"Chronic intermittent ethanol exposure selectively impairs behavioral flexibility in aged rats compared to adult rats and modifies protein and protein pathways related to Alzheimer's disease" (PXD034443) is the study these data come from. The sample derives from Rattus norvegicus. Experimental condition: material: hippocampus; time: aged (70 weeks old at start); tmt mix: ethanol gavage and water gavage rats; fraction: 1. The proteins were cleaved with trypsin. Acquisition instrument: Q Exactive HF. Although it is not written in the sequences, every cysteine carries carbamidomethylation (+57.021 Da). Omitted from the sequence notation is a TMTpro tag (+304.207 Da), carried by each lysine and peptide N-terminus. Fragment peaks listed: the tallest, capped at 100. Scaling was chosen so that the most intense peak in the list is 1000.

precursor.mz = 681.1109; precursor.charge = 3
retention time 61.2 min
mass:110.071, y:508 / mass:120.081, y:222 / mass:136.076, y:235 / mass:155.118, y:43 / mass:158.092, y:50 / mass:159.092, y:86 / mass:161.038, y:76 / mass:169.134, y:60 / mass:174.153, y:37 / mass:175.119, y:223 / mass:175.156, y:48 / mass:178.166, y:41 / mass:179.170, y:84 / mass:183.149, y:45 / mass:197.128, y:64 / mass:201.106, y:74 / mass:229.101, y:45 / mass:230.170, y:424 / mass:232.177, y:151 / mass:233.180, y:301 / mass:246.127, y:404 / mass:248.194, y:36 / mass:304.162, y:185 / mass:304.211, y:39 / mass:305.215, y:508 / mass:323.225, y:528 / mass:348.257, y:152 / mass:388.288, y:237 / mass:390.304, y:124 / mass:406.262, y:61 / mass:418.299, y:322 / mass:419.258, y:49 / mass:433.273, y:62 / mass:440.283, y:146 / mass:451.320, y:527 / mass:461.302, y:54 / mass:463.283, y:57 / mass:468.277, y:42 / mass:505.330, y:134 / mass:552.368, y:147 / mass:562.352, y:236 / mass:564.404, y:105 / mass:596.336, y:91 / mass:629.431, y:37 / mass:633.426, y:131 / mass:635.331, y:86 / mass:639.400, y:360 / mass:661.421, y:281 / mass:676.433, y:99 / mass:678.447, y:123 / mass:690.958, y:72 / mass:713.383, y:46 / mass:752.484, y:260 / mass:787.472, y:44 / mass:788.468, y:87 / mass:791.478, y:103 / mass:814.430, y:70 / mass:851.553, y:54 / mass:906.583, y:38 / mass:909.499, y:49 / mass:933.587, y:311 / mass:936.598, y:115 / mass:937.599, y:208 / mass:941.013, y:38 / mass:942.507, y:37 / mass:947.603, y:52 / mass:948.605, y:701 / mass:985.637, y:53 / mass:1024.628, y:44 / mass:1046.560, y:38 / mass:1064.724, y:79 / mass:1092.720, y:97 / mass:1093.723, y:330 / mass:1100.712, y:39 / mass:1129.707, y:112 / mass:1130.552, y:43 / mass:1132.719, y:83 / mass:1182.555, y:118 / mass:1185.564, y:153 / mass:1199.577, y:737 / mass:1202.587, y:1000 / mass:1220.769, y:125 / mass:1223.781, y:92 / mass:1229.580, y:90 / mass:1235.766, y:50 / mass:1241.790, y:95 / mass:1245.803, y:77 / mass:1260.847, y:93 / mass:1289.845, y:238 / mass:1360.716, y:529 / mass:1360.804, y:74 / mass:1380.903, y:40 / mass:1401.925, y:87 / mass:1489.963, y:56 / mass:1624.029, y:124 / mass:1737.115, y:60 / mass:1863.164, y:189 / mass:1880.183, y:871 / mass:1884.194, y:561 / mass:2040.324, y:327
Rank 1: LSGVKPVLSTK
How sure: secure
PTMs: only the fixed ones
Molecular formula: C75[13C]21H168N16[15N]6O24
Calculated mass: 2040.3128 Da
Precursor mass error: -1.0 ppm
Intensity explained: 28%
Bond coverage: 10 of 10
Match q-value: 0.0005
Protein: (E3-independent) E2 ubiquitin-conjugating enzyme (Ube2o, A0A8I6A0W6)
Location: 277-287
Taxon: Rattus norvegicus
Peptide ends: one end was not made by the enzyme
Order not fixed by the main ion series: none
Fragment annotation:
ion	m/z
y1	451.320
y2	552.368
y3	639.400
y4	752.484
y5	851.553
y6	948.605
y7	1380.903
y7 2+	690.958
y10	1624.029
b1	418.299
b2	505.330
b3	562.352
b4	661.421
b5	1093.723
b7	1289.845
b9	1489.963
a1	390.304
a4	633.426
int VKP	629.431
int SGVK	676.433
cleaved tag	305.215